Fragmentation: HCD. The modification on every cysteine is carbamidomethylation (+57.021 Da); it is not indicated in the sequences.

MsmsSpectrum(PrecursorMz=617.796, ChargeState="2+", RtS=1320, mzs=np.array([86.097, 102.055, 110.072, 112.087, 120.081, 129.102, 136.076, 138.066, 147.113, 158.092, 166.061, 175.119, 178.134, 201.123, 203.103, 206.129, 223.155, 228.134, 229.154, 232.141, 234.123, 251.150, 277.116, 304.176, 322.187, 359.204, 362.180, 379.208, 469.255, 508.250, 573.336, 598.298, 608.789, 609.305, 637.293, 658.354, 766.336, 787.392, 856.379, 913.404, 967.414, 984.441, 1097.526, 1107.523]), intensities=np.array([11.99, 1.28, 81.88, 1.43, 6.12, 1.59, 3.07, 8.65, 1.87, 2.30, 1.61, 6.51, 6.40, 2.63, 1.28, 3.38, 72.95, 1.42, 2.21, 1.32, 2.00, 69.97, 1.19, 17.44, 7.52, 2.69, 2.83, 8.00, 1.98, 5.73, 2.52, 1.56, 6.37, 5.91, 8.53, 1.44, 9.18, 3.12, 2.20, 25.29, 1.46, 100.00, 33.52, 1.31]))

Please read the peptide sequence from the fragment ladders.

The uncharged mass of the precursor at m/z 617.796 (2+) is 1233.577 Da.

y ions read from the C-terminal end; the starting point is water plus a proton (19.018):
y1 175.119: +156.101 = R
y2 232.141: +57.022 = G
y3 379.208: +147.067 = F
y4 508.250: +129.042 = E
y5 637.293: +129.043 = E
y6 766.336: +129.043 = E
y7 913.404: +147.068 = F
y8 984.441: +71.037 = A
y9 1097.526: +113.085 = L/I
Step from the last y ion to MH+: 137.06 = H

b series (read from the N-terminus; start 1.007, a proton):
b2 251.150: +250.143 = a gap consistent with H + L/I
b3 322.187: +71.037 = A
b4 469.255: +147.068 = F
b5 598.298: +129.043 = E
b7 856.379: +258.081 = maybe E + E
MH+ minus water minus the last b ion: 360.20 = an open gap

matched_peptide = HLAFEEEFGR; calculated_mass = 1233.578 Da. These steps cannot tell L from I.

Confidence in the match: high
Assignments:
mz,ion
86.097,imm. L/I
102.055,imm. E
110.072,imm. H
112.087,imm. R-NH3
120.081,imm. F
158.092,y1-NH3
175.119,y1
223.155,a2
232.141,y2
251.150,b2
277.116,internal FE
304.176,b3-H2O
322.187,b3
362.180,y3-NH3
379.208,y3
469.255,b4
508.250,y4
598.298,b5
608.789,prec-H2O 2+
637.293,y5
766.336,y6
856.379,b7
913.404,y7
967.414,y8-NH3
984.441,y8
1097.526,y9